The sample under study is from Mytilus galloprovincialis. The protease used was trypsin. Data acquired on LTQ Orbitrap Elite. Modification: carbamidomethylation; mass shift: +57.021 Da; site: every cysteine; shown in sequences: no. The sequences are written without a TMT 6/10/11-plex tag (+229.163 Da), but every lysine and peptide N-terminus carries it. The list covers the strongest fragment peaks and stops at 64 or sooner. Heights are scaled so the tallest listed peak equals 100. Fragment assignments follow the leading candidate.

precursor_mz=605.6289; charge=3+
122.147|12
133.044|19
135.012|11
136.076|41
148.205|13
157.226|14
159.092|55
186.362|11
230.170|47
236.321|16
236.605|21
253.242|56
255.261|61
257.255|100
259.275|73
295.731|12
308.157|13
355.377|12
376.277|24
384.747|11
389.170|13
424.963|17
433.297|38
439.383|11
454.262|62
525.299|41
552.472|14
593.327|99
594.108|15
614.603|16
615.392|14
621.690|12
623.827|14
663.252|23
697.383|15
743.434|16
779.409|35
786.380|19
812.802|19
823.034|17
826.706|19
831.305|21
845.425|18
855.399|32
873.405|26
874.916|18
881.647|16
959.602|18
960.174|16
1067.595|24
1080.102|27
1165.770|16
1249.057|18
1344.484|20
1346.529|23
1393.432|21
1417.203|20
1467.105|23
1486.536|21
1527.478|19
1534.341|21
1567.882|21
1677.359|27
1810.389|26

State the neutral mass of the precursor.
1813.865 Da, i.e. (m/z − 1.00728) × 3.

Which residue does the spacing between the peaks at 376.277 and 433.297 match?
Gap 57.020: glycine (G), residue mass 57.021.

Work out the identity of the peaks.
- 376.277: y(1)
- 433.297: y(2)
- 593.327: y(3)
- 779.409: y(4)
- 454.262: b(2)
- 525.299: b(3)
- 786.380: b(5)
- 873.405: b(6)
- 855.399: b(6)-H2O
- 133.044: imm. C(cam)
- 136.076: imm. Y
- 159.092: imm. W
- 230.170: intact tag

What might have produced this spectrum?
SHACTSYWCGK
Reliability: 99%

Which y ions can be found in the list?
y1, y2, y3 and y4.

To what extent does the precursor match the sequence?
+0.2 ppm, based on a calculated m/z of 605.6288.

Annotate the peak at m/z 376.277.
m/z 376.277 is labelled y(1), which refers to the last residue (K), charge 1+.